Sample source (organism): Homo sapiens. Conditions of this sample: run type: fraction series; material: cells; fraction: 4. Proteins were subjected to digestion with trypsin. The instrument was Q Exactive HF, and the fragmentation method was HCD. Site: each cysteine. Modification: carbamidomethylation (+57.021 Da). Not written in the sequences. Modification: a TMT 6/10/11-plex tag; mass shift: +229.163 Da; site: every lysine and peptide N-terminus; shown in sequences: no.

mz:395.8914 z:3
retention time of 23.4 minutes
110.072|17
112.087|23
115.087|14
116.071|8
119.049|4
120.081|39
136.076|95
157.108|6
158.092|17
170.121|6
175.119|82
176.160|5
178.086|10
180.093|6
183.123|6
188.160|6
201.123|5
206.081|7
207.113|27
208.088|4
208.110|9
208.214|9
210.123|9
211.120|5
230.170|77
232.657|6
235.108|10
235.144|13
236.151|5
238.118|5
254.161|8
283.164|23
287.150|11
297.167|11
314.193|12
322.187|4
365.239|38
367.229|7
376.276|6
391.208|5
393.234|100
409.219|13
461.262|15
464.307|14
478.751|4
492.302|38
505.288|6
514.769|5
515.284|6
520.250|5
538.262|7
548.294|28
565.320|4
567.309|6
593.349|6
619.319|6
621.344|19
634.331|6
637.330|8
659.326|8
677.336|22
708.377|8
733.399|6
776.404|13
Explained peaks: 112.087 immonium R-NH3, 120.081 immonium F, 136.076 immonium Y, 157.108 y1-H2O, 158.092 y1-NH3, 175.119 y1, 207.113 internal SF-CO, 230.170 cleaved tag, 235.108 internal SF, 283.164 y4++, 314.193 y2-NH3, 365.239 a1, 391.208 internal SFR, 393.234 b1, 461.262 y3-NH3, 464.307 a2, 492.302 b2, 520.250 internal ESFR, 548.294 y4-NH3, 565.320 y4, 593.349 a3, 621.344 b3, 677.336 y5-NH3, 708.377 b4, 776.404 y6-NH3
Peptide candidates:
  YVESFRR, probability 0.99
Chemical formula: C51[13C]4H85N14[15N]O14; Explained intensity: 72%; Protein's organism: Homo sapiens; Neutral mass: 1184.652 Da